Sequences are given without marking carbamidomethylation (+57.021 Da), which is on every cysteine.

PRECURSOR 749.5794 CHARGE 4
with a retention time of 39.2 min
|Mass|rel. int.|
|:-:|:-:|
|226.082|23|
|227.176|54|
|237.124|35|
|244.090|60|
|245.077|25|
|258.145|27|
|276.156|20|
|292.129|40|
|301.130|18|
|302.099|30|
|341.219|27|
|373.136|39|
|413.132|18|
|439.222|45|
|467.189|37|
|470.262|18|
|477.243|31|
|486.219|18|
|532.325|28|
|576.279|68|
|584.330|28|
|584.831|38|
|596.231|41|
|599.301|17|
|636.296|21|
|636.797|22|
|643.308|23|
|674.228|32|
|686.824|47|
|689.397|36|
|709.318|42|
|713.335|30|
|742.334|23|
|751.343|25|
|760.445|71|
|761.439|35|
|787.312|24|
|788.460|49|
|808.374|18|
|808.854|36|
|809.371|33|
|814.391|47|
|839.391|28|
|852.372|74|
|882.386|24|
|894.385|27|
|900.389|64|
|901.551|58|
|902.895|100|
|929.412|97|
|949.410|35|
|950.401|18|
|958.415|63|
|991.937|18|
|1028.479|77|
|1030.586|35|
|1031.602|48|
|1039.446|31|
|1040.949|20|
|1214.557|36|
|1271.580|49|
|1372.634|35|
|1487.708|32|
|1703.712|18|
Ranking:
#1 IINEEDGEYQTSDETGWVDTHHYEK | 99%
Modifications: none
Precursor mass error: +3.1 ppm
Bonds covered: 20 of 24
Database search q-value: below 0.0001
Neutral mass: 2994.288 Da
Order taken from the database: D6-E8, Y9-Q10
Peaks accounted for: 276.156 is y2 | 439.222 is y3 | 576.279 is y4 | 713.335 is y5 | 814.391 is y6 | 929.412 is y7 | 1028.479 is y8 | 1214.557 is y9 | 1271.580 is y10 | 636.296 is y10²⁺ | 1372.634 is y11 | 686.824 is y11²⁺ | 751.343 is y12²⁺ | 808.854 is y13²⁺ | 1703.712 is y14 | 852.372 is y14²⁺ | 902.895 is y15²⁺ | 227.176 is b2 | 341.219 is b3 | 470.262 is b4 | 599.301 is b5 | 900.389 is b8 | 950.401 is b24³⁺ | 258.145 is y2-H2O | 742.334 is y12-H2O²⁺ | 894.385 is y15-NH3²⁺ | 958.415 is y16-NH3²⁺ | 1039.446 is y17-H2O²⁺ | 882.386 is b8-H2O | 245.077 is int. ED | 292.129 is int. YQ | 301.130 is int. HY | 302.099 is int. EDG | 373.136 is int. NEE | 486.219 is int. INEE | 636.797 is y10²⁺ iso1
Apparently also in the isolation window: DDVHEIVLVGGSTR [z=2] - 467.189 is b4 | 477.243 is y5 | 596.231 is b5 | 689.397 is y7 | 709.318 is b6 | 788.460 is y8 | 901.551 is y9 | 1030.586 is y10

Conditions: Digestion enzyme: trypsin. Ion dissociation was performed by HCD.